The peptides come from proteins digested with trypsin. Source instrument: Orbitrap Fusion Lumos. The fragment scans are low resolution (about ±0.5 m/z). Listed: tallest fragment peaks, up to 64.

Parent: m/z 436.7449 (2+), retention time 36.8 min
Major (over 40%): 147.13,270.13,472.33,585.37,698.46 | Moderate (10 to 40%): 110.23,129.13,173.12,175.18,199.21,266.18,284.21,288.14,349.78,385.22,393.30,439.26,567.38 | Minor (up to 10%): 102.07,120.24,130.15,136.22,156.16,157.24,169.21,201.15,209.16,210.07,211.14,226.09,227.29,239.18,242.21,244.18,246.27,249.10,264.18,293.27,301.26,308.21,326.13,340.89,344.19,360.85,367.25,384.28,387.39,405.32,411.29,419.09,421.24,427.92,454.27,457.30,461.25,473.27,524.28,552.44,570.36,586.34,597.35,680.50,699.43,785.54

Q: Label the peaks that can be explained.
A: 284.21 y2 +HK | 385.22 y3 +T | 472.33 y4 +S | 585.37 y5 +L | 698.46 y6 +L | 349.78 y6^2+ | 785.54 y7 +S | 393.30 y7^2+ | 175.18 b2 +SS | 288.14 b3 +L | 129.13 y1-H2O | 266.18 y2-H2O | 367.25 y3-H2O | 454.27 y4-H2O | 567.38 y5-H2O | 680.50 y6-H2O | 270.13 b3-H2O | 147.13 y1 or a2 | 427.92 precursor-H2O^2+ | 110.23 imm H | 473.27 y4 isotope | 586.34 y5 isotope | 699.43 y6 isotope

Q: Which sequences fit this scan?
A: SSLLSTHK [confident, 99%]

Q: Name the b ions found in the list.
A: b2 and b3.

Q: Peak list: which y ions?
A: y2, y3, y4, y5, y6 and y7.

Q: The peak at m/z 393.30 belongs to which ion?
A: The ion y7^2+ accounts for m/z 393.30: the last 7 residues (SLLSTHK), charge 2+.

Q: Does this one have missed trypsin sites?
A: Missed cleavages: none.